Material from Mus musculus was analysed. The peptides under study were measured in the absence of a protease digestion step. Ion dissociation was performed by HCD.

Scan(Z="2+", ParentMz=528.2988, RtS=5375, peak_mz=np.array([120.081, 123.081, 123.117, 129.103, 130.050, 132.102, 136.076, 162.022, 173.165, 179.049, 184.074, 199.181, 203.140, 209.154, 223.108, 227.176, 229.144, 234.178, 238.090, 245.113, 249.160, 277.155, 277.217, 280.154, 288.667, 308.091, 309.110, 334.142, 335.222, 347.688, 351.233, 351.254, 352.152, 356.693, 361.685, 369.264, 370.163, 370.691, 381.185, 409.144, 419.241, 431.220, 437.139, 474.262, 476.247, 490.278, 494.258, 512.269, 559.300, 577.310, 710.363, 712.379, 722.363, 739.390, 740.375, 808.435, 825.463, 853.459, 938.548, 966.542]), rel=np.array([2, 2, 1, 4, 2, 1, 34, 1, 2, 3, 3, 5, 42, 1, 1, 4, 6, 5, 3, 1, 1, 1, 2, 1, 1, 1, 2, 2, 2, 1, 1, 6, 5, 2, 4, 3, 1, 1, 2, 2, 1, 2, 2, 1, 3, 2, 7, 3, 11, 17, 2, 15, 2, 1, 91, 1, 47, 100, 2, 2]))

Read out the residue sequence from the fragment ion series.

The precursor appears at m/z 528.2988 with charge 2+; its neutral mass is 1054.583 Da.

Reading from the N-terminal end, the b series starts at a proton (1.007):
b? 419.241: +418.234 = an open gap
b? 490.278: +71.037 = A
b? 577.310: +87.032 = S
b? 740.375: +163.065 = Y
b? 853.459: +113.084 = L/I
b? 966.542: +113.083 = L/I
Final b -> MH+ less water: 71.04 = A

Partial sequence: <gap 418.234>ASYLLA. I and L are not distinguished.

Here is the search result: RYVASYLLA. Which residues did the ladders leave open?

418.234 = RYV (calculated 418.233)
Calculated mass 1054.581 Da; observed 1054.583 Da.

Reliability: 0.99
Peak assignments:
| m/z | ion |
|---|---|
| 136.076 | imm. Y |
| 199.181 | int. LL-CO |
| 203.140 | y2 |
| 227.176 | int. LL |
| 249.160 | int. YL-CO |
| 277.155 | int. YL |
| 280.154 | b5-H2O(2+) |
| 361.685 | b6-H2O(2+) |
| 370.691 | b6(2+) |
| 419.241 | b3 |
| 490.278 | b4 |
| 559.300 | b5-H2O |
| 577.310 | b5 |
| 712.379 | a6 |
| 722.363 | b6-H2O |
| 740.375 | b6 |
| 825.463 | a7 |
| 853.459 | b7 |
| 938.548 | a8 |
| 966.542 | b8 |